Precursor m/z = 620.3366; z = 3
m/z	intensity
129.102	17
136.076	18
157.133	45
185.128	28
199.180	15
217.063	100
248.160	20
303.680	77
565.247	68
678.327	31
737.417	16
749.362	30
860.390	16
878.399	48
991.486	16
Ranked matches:
1. ALTGAIDILIEALSDDTK: fairly high
Modifications: none
Elemental formula: C81H139N19O30
Monoisotopic mass: 1857.9935 Da
Precursor mass error: -3.0 ppm
Matched intensity: 62%
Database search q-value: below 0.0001
Protein match: RNA-binding transcriptional accessory protein (IGS65_004305, A0AAX1K4J3)
Organism: Streptococcus mutans
Precursor neutral mass: 1857.988 Da
Order not shown by the fragments: A1-L2, T3-L9, S14-D16, T17-K18
Assignments:
m/z 129.102: y(1)-H2O
m/z 157.133: a(2)
m/z 185.128: b(2)
m/z 248.160: y(2)
m/z 565.247: y(5)
m/z 678.327: y(6)
m/z 737.417: b(8)-H2O
m/z 749.362: y(7)
m/z 860.390: y(8)-H2O
m/z 878.399: y(8)
m/z 991.486: y(9)

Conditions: The biological source of the sample is Streptococcus mutans serotype C. Experimental condition: material: cytoplasmic membrane; medium: Terleckyj defined medium; genotype: wild type. For digestion, trypsin was used. Instrument used: Q Exactive HF.